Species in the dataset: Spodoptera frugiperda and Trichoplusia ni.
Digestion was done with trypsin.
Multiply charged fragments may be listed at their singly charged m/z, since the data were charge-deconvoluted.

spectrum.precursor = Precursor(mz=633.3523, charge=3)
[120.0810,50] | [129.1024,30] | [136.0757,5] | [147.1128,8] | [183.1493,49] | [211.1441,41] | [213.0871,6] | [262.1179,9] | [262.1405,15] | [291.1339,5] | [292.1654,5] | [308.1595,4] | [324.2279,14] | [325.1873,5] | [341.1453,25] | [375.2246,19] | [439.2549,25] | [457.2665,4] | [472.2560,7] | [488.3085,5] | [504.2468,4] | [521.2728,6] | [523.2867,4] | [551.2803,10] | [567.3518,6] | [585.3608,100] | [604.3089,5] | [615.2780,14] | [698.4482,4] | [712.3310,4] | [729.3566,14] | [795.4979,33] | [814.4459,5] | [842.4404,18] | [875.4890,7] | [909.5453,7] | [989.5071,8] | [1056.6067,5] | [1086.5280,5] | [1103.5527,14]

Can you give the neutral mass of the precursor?
In daltons, 1897.035, from (m/z − 1.00728) × 3.

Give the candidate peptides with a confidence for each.
KYPDQPLFNPIPLLDK (confidence 99%)

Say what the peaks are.
120.08 (immonium F) | 129.10 (y1-H2O) | 136.08 (immonium Y) | 147.11 (y1) | 183.15 (internal PL-CO) | 211.14 (internal PL) | 213.09 (internal PD) | 262.12 (internal FN) | 262.14 (y2) | 292.17 (b2) | 324.23 (internal IPL) | 325.19 (internal NPI) | 341.15 (internal PDQ) | 375.22 (y3) | 439.25 (internal PLLD) | 472.26 (internal PLFN) | 488.31 (y4) | 504.25 (b4) | 551.28 (internal PDQPL) | 567.35 (y5-H2O) | 585.36 (y5) | 615.28 (b5-NH3) | 698.45 (y6) | 712.33 (b6-NH3) | 729.36 (b6) | 795.50 (y7) | 814.45 (a7) | 842.44 (b7) | 909.55 (y8) | 989.51 (b8) | 1056.61 (y9) | 1086.53 (b9-NH3) | 1103.55 (b9)